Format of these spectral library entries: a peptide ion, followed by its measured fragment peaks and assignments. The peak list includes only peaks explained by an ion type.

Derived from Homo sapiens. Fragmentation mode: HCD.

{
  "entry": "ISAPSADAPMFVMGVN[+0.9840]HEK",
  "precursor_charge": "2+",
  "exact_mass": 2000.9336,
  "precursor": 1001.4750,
  "mz_values": [110.071, 129.102, 147.113, 169.098, 183.113, 185.092, 238.119, 254.150, 256.130, 258.145, 267.110, 274.103, 371.156, 376.169, 413.215, 442.194, 510.233, 528.241, 684.333, 815.369, 914.444, 1061.513, 1271.602, 1289.605, 1360.651, 1633.750],
  "intensity_values": [26, 19, 20, 22, 43, 22, 31, 45, 20, 21, 16, 18, 93, 24, 69, 67, 21, 63, 53, 46, 24, 24, 33, 100, 27, 18],
  "label": ["imm H", "y1-H2O", "y1", "internal AP", "b2-H2O", "internal PS", "internal SAP-H2O", "b3-H2O", "internal SAP", "y2-H2O", "internal HE", "internal SAD", "internal PSAD", "internal PMF", "y3", "internal PSADA", "y4-H2O", "y4", "y6", "y7", "y8", "y9", "y11-H2O", "y11", "y12", "y15"]
}
Confidence in the match: firm

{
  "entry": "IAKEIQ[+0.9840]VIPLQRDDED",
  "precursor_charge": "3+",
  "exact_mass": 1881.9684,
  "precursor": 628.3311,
  "mz_values": [101.071, 134.045, 200.140, 245.077, 494.223, 555.348, 649.240, 684.389, 725.354, 760.271, 777.301, 783.456, 890.379, 987.438],
  "intensity_values": [3, 5, 3, 4, 23, 5, 5, 15, 13, 5, 20, 32, 14, 100],
  "label": ["imm Q", "y1", "internal AK", "y2-H2O", "y8²⁺", "b5", "y5", "b6", "internal PLQRDD", "y6-NH3", "y6", "b7", "y7", "y8"]
}
Confidence in the match: firm

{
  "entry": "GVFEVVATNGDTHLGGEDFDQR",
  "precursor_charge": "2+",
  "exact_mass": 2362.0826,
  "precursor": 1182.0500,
  "mz_values": [120.082, 129.103, 175.120, 249.125, 277.119, 286.152, 303.179, 304.168, 376.188, 405.217, 433.211, 532.278, 565.273, 631.337, 866.367, 923.386, 1036.472, 1173.528, 1274.585, 1428.618, 1446.647, 1661.730, 1732.757],
  "intensity_values": [50, 4, 7, 11, 45, 13, 100, 5, 22, 4, 25, 20, 25, 5, 6, 31, 16, 11, 20, 4, 7, 6, 6],
  "label": ["imm F", "a2", "y1", "internal FE-CO", "internal FE", "b3-H2O", "y2", "b3", "internal VFE", "a4", "b4", "b5", "y4", "b6", "y7", "y8", "y9", "y10", "y11", "y13-H2O", "y13", "y15", "y16"]
}
Confidence in the match: firm

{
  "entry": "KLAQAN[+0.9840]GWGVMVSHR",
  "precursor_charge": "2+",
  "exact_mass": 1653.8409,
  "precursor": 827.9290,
  "mz_values": [175.119, 200.103, 224.175, 242.186, 271.140, 295.213, 312.176, 313.186, 313.223, 399.209, 424.255, 498.278, 512.320, 627.345, 629.320, 728.387, 785.407, 971.487, 1011.482, 1028.508, 1126.514, 1143.535, 1214.573, 1325.612, 1342.625, 1413.667, 1526.764],
  "intensity_values": [50, 30, 10, 9, 12, 10, 8, 9, 13, 29, 10, 11, 7, 19, 25, 6, 32, 15, 7, 100, 12, 65, 45, 7, 13, 23, 7],
  "label": ["y1", "internal AQ", "b2-H2O", "b2", "internal AQA", "b3-H2O", "y2", "internal LAQ", "b3", "y3", "b4-NH3", "y4", "b5", "b6", "y5", "y6", "y7", "y8", "y9-NH3", "y9", "y10-NH3", "y10", "y11", "y12-NH3", "y12", "y13", "y14"]
}
Confidence in the match: firm

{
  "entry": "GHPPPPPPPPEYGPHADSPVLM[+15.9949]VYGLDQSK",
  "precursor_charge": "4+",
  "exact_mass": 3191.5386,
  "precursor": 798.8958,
  "mz_values": [195.088, 243.625, 261.126, 292.153, 340.680, 362.203, 389.203, 477.231, 486.246, 585.295, 590.314, 647.334, 810.397, 838.400, 909.467, 914.431, 992.505, 1012.484, 1056.501, 1069.032, 1142.542, 1160.055, 1208.578, 1257.098],
  "intensity_values": [14, 20, 9, 40, 34, 10, 22, 14, 20, 11, 11, 63, 100, 10, 51, 13, 9, 51, 23, 24, 15, 11, 18, 13],
  "label": ["b2", "b5²⁺", "internal LM[+15.9949]", "b6²⁺", "b7²⁺", "y3", "b8²⁺", "y4", "b5", "y10²⁺", "y5", "y6", "y7", "y23³⁺", "y8", "b18²⁺", "y9-CH4SO", "b20²⁺", "y9", "b21²⁺", "b22²⁺", "y21²⁺", "y22²⁺", "y23²⁺"]
}
Confidence in the match: firm